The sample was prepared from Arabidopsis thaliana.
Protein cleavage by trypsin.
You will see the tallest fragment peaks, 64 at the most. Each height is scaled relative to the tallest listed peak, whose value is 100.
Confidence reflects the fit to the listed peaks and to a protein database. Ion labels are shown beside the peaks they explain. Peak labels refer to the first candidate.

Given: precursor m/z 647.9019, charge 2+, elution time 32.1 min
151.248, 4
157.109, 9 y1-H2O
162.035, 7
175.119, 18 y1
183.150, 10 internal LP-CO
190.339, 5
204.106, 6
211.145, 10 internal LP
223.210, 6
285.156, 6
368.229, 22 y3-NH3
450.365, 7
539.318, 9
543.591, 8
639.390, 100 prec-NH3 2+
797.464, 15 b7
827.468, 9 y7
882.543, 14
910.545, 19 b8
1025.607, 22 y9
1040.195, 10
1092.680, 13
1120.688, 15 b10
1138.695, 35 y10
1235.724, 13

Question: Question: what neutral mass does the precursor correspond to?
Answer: It is 1293.789 Da, since (m/z − 1.00728) × 2 gives that value.

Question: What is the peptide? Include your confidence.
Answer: RIVVSNQLPLR (confidence 0.99)

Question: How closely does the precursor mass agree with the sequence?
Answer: Calculated m/z 647.9013 implies an error of +0.9 ppm.